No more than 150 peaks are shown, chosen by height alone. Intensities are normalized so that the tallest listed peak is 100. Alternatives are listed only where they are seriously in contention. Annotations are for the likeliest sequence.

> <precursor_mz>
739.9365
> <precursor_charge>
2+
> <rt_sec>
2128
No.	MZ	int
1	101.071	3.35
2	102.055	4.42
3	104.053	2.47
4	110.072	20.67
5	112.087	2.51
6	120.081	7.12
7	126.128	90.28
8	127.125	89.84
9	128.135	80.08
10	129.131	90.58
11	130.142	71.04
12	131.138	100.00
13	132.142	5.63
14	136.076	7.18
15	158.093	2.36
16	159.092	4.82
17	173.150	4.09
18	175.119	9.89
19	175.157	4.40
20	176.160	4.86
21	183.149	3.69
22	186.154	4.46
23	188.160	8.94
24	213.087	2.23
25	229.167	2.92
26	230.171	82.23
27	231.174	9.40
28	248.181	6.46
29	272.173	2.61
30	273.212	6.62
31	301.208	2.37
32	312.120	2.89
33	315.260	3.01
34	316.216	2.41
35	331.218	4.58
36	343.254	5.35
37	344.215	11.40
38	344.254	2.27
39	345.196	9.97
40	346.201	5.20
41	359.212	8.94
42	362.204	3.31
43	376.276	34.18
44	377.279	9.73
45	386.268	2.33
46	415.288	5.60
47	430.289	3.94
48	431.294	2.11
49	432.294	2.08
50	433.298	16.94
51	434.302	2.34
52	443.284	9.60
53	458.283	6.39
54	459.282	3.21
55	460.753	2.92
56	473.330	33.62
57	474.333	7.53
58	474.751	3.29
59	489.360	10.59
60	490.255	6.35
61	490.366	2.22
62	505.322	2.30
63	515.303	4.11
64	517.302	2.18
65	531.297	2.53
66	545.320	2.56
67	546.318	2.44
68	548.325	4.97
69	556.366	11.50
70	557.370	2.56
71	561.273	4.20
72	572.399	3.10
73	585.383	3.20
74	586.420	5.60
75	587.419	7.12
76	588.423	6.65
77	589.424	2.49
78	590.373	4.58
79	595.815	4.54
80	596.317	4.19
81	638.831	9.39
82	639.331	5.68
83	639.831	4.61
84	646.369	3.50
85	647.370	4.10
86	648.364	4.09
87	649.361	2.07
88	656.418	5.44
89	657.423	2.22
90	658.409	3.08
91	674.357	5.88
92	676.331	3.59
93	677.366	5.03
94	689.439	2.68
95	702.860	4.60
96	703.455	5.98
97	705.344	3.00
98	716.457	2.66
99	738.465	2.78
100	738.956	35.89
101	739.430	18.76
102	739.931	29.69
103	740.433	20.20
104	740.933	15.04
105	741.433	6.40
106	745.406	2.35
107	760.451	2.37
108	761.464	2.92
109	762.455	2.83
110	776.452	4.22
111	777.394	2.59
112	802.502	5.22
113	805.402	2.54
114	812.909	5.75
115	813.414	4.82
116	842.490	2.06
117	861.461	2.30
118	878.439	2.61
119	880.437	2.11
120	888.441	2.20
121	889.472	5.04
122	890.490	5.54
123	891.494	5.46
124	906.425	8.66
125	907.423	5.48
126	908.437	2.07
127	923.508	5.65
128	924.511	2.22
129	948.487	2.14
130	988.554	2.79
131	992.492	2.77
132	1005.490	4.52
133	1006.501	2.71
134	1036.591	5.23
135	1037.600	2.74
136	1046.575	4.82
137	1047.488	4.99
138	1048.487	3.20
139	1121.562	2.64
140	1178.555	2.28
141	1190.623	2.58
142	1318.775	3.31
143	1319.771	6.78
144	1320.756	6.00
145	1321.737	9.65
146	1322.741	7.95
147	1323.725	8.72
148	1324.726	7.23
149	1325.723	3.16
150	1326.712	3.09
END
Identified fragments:
- y1+, 376.276
- y2+, 433.298
- y3+, 548.325
- y4+, 677.366
- y6+, 923.508
- y7+, 1036.591
- b1+, 344.215
- b2+, 443.284
- b3+, 556.366
- b5+, 802.502
- b7+, 1046.575
- y3-NH3+, 531.297
- a1+, 316.216
- a2+, 415.288
- prec++, 739.931
- E immonium, 102.055
- F immonium, 120.081
- whole tag, 230.171
- reporter ion, 126.128
- reporter ion, 127.125
- reporter ion, 128.135
- reporter ion, 129.131
- reporter ion, 130.142
- reporter ion, 131.138
- reporter ion M+1, 132.142
- whole tag M+1, 231.174
- y1+ M+1, 377.279
- y2+ M+1, 434.302
- b3+ M+1, 557.370
- prec++ M+1, 740.433
- prec++ M+2, 740.933
- prec++ M+3, 741.433
- y6+ M+1, 924.511
- y7+ M+1, 1037.600
Possible sequences:
* [+229.1629]-NVLFVEDGK[+229.1629] [99%]
Modified residues: a TMT 6/10/11-plex tag on the N-terminus and a TMT 6/10/11-plex tag on K9 | Elemental formula: C62[13C]8H113N13[15N]2O19 | Calculated monoisotopic mass: 1477.8546 Da | Precursor mass error: +2.6 ppm | Explained intensity: 59% | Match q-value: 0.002 | From protein: AP-2 complex subunit beta (AP2B1, P63010) | Residues: 823-831 | Precursor neutral mass: 1477.858 Da | Residues whose order the peaks leave open: F4-V5

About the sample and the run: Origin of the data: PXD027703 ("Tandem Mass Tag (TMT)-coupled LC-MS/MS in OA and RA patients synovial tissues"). The sample comes from Homo sapiens. Sample conditions: run type: fraction series; material: synovial tissue; mixed groups: rheumatoid arthritis pools and osteoarthritis pools; extract: high pH reversed-phase peptide fraction. Protease: trypsin. Peptides were fragmented with HCD and the spectra were recorded on Q Exactive.